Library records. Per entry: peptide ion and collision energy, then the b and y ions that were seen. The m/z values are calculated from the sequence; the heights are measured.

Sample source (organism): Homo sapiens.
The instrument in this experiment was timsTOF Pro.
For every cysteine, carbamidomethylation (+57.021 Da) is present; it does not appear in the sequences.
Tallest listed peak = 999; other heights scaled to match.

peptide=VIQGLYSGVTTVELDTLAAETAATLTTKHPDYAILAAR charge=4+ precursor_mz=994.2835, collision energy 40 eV
398.240 694 b4
511.324 603 b5
614.398 611 y6
674.387 570 b6
818.441 512 b8
871.483 743 y16++
907.002 834 y17++
957.526 595 y18++
1022.047 487 y19++
1057.566 999 y20++
1093.084 669 y21++
1126.600 603 y10
1314.206 685 y25++

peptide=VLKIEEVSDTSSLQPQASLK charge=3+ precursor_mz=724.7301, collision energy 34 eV
418.266 647 y4
507.279 622 b9++
546.325 802 y5
557.803 958 b10++
583.381 655 b5
643.377 712 y6
712.424 508 b6
771.436 622 y7
811.492 999 b7
898.524 328 b8
1058.584 459 y10
1159.632 401 y11
1288.663 270 b12

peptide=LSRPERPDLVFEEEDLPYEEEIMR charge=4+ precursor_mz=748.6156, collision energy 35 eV
306.159 147 y2
419.243 842 y3
476.254 416 b8++
533.747 671 y8++
582.330 455 b10++
583.320 382 b5
590.289 358 y9++
655.864 500 b11++
677.329 338 y5
720.386 215 b12++
739.421 54 b6
806.371 372 y6
849.428 524 b14++
906.942 999 b15++
951.501 744 b8
963.484 598 b16++
969.435 338 y7
1066.487 617 y8
1179.571 338 y9

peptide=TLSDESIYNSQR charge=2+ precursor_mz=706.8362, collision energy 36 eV
302.171 999 b3
417.198 531 b4
504.252 504 y4
633.273 423 b6
667.316 288 y5
746.357 594 b7
780.400 486 y6
867.432 540 y7
996.474 702 y8
1111.501 369 y9
1198.533 369 y10

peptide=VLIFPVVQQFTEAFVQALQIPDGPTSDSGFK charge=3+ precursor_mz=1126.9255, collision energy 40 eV
294.181 925 y2
326.244 999 b3
473.312 83 b4
554.251 825 y11++
640.294 355 y6
669.433 594 b6
731.365 652 y14++
830.912 652 y16++
838.394 429 y8
895.416 438 y9
896.560 413 b8
1010.443 454 y10
1024.619 479 b9
1107.495 792 y11
1171.687 446 b10
1348.638 545 y13
1461.722 305 y14

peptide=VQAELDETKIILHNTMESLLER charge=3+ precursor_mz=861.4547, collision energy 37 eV
299.171 335 b3
417.246 679 y3
428.214 562 b4
530.330 42 y4
541.298 409 b5
615.301 42 y10++
617.362 283 y5
656.325 181 b6
746.404 200 y6
784.927 279 y13++
802.936 999 b14++
877.445 288 y7
899.498 358 y15++
964.019 325 y16++
978.492 125 y8
1014.510 209 b9
1021.533 358 y17++
1078.075 288 y18++
1092.535 274 y9
1142.596 232 y19++
1178.115 344 y20++
1229.594 400 y10